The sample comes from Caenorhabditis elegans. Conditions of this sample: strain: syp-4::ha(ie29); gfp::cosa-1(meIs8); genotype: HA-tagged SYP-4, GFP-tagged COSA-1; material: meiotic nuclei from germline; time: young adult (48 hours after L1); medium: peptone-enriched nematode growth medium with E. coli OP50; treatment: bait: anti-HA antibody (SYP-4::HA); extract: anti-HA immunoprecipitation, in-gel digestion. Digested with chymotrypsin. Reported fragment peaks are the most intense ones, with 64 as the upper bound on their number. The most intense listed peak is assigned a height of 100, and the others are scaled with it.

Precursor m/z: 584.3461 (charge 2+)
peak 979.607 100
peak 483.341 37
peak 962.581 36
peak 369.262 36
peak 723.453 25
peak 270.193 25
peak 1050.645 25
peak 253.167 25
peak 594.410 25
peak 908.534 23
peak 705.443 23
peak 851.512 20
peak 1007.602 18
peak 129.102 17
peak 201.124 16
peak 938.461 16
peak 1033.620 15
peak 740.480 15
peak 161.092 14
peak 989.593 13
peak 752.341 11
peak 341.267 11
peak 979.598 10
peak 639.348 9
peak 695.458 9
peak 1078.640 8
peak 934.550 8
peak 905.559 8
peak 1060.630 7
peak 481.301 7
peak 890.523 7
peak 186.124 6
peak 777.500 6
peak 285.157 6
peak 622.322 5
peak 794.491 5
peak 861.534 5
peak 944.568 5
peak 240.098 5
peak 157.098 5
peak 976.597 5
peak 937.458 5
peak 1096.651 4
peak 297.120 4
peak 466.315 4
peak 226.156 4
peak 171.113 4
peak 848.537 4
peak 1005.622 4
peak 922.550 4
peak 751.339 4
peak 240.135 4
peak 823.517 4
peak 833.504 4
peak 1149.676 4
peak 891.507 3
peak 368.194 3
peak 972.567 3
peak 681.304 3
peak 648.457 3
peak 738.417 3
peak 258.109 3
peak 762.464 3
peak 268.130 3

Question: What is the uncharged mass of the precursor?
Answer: 1166.678 Da, found by subtracting 1.00728 from the m/z and multiplying the difference by 2.

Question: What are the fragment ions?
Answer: y2 161.092; b2-NH3 253.167; b2 270.193; internal QGV 285.157; a3 341.267; b3 369.262; b4 466.315; b5 594.410; internal PKEQGV 639.348; a6 695.458; b6-H2O 705.443; b6 723.453; a7 823.517; b7-H2O 833.504; b7 851.512; b8-H2O 890.523; b8-NH3 891.507; b8 908.534; a9 979.607; b9-H2O 989.593; b9 1007.602; a10 1050.645; b10-H2O 1060.630; b10 1078.640

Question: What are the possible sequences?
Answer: IRVPKEQGVAA - confident

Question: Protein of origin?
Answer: ADP/ATP translocase (Q17407), residues 63 to 73 (other genes whose proteins hold it: 1).